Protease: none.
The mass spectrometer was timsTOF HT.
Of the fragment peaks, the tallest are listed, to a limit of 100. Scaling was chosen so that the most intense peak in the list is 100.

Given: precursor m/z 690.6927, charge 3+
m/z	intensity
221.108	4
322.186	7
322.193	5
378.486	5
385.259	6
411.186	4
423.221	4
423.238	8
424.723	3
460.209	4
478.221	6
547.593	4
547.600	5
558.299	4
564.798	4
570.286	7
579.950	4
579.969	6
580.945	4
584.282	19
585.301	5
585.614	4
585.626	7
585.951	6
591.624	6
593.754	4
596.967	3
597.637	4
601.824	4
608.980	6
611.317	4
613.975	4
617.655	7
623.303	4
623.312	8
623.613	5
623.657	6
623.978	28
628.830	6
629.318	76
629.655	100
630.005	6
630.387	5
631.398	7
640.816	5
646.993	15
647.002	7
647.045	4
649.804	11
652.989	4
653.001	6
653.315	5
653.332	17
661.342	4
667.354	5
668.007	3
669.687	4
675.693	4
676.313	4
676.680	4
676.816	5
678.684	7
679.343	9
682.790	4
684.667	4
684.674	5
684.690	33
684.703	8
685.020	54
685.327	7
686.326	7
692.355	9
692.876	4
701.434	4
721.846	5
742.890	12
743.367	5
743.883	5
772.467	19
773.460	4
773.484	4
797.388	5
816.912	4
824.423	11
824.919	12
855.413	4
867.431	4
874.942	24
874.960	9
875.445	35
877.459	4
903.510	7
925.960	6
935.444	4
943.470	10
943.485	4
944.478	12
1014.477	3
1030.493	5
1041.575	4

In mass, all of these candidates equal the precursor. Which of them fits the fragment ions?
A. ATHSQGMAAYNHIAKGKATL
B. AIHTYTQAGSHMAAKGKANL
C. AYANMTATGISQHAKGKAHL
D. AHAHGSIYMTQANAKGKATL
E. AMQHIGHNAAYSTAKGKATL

B, which is AIHTYTQAGSHMAAKGKANL. Matched b and y ion counts: 0 for A, 16 for B, 0 for C, 0 for D and 0 for E.

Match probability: 99%
Interpreted peaks: 322.19 -> b3, 385.26 -> internal AKGK, 411.19 -> internal HMAA, 423.24 -> b4, 584.28 -> b11(2+), 629.32 -> y18(3+), 629.66 -> y18(3+) 13C, 630.39 -> y6, 649.80 -> b12(2+), 676.31 -> b13-H2O(2+), 676.82 -> b13-NH3(2+), 684.69 -> precursor-H2O(3+), 685.02 -> precursor-NH3(3+), 685.33 -> b13(2+), 692.36 -> y14(2+), 701.43 -> y7, 742.89 -> y15(2+), 772.47 -> y8, 797.39 -> b7-H2O, 824.42 -> y16(2+), 824.92 -> y16(2+) 13C, 874.94 -> y17(2+), 875.45 -> y17(2+) 13C, 877.46 -> b17(2+), 903.51 -> y9, 943.47 -> b9, 1030.49 -> b10